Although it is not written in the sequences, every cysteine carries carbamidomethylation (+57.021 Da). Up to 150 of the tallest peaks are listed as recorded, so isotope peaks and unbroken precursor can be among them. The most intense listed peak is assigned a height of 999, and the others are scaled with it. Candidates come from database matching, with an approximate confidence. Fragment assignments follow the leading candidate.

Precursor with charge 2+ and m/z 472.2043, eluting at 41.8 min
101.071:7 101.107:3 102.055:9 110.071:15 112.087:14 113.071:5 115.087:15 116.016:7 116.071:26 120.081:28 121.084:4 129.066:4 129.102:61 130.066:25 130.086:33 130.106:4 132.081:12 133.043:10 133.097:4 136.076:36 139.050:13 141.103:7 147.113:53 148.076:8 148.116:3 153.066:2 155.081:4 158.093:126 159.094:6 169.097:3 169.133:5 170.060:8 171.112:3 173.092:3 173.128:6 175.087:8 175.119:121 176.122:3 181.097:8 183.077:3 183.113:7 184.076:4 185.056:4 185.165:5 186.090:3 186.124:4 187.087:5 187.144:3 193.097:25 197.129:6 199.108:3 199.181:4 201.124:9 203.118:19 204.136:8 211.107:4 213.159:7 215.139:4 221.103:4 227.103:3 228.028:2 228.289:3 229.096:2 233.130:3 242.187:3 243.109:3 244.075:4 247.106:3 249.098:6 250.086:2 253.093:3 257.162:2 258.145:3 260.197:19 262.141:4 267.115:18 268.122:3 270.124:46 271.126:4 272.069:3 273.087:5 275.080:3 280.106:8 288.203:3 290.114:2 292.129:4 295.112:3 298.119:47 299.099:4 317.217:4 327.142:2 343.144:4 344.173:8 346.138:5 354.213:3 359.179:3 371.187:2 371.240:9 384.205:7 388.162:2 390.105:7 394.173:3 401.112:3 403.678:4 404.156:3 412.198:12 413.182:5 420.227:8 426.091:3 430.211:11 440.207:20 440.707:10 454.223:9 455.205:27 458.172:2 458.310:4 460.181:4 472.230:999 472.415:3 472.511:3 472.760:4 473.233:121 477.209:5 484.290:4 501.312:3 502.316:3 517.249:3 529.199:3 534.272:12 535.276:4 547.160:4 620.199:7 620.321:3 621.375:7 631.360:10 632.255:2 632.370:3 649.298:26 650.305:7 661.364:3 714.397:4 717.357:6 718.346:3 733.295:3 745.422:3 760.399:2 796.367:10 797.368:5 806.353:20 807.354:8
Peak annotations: 147.113 [y1 +K]; 260.197 [y2 +L]; 420.227 [y3 +C]; 534.272 [y4 +N]; 649.298 [y5 +D]; 796.367 [y6 +F]; 295.112 [b2 +M[+15.9949]F]; 129.102 [y1-H2O]; 130.086 [y1-NH3]; 242.187 [y2-H2O]; 517.249 [y4-NH3]; 346.138 [b3-CH4SO]; 460.181 [b4-CH4SO]; 733.295 [b6-CH4SO]; 267.115 [a2]; 440.207 [parent-CH4SO++]; 101.107 [immonium K]; 120.081 [immonium F]; 133.043 [immonium C(cam)]; 121.084 [immonium F iso1]; 130.106 [y1-H2O iso1]; 148.116 [y1 iso1]; 268.122 [a2 iso1]; 440.707 [parent-CH4SO++ iso1]; 535.276 [y4 iso1]; 650.305 [y5 iso1]; 797.368 [y6 iso1]
Sequence: M[+15.9949]FDNCLK, 0.99
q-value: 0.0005
Protein: FK506-binding protein (FKBP45, Q4JI71)
Residues: 331-337
Protein's organism: Bombyx mori
Neutral mass: 942.394 Da
Stretches of unproven order: none

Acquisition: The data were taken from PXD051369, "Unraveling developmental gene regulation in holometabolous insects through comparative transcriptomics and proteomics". The sample was sourced from Bombyx mori. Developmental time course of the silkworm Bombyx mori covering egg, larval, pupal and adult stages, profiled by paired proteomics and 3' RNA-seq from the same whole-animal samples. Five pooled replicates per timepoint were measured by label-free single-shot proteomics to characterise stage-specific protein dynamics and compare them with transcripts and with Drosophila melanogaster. Sample conditions: material: whole animal; time: egg, freshly laid (white); stage: egg. Proteolysis: trypsin. Note that the data were acquired on Orbitrap Exploris 480 with HCD fragmentation.